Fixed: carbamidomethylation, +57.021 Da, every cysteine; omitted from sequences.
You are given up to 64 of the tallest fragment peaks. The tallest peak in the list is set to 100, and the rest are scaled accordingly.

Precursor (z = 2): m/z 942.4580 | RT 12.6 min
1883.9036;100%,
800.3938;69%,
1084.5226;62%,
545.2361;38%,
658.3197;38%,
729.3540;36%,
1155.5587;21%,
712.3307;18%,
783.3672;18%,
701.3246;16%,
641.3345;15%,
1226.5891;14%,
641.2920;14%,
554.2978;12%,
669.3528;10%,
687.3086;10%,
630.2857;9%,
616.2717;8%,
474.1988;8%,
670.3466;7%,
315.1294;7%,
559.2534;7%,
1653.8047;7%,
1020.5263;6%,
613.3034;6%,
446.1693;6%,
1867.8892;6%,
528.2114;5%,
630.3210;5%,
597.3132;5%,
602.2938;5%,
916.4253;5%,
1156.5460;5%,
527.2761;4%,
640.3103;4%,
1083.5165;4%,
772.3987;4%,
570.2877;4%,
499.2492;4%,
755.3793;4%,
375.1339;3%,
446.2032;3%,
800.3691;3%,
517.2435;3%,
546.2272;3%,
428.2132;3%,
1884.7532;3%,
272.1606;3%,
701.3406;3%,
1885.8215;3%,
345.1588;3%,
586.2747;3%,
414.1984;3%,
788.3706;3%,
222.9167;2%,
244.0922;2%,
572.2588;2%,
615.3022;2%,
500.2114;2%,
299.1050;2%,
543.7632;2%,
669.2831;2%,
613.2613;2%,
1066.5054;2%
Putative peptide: VMNEAIAAPAQM(ox)SPNAPR
Assignment confidence: near certain, 99%
Other contenders: -
Modifications: oxidation on M12
Precursor mass error: -0.8 ppm
Explained intensity: 78%
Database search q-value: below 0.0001
Protein's organism: Akkermansia muciniphila
Precursor neutral mass: 1882.901 Da
Residues whose order the peaks leave open: V1-M2, P9-A10, P14-R18
Marked peaks: internal-NE at 244.0922, internal-NEA at 315.1294, b3 at 345.1588, internal-MNE at 375.1339, internal-NEAI at 428.2132, internal-MNEA at 446.1693, a4 at 446.2032, b4 at 474.1988, a5 at 517.2435, b5-NH3 at 528.2114, b5 at 545.2361, y5 at 554.2978, a6 at 630.3210, b6-H2O at 640.3103, b6-NH3 at 641.2920, y6 at 641.3345, b6 at 658.3197, y13 2+ at 670.3466, b7-NH3 at 712.3307, b7 at 729.3540, a8 at 772.3987, b8-NH3 at 783.3672, y7 at 788.3706, b8 at 800.3938, y8 at 916.4253, y10-H2O at 1066.5054, y10 at 1084.5226, y11 at 1155.5587, y12 at 1226.5891, y16 at 1653.8047, prec at 1883.9036

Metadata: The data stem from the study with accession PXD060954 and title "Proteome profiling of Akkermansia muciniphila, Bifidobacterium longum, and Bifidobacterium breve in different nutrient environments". Sample: Akkermansia muciniphila ATCC BAA-835. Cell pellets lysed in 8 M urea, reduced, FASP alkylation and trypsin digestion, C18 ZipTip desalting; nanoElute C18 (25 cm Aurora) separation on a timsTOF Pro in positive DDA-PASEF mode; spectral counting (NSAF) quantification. Experimental condition: strain: ATCC BAA-835; treatment: monoculture; medium: BHI base medium; material: cell pellet; time: 24 h. Proteins were cut into peptides with trypsin. Run on timsTOF Pro.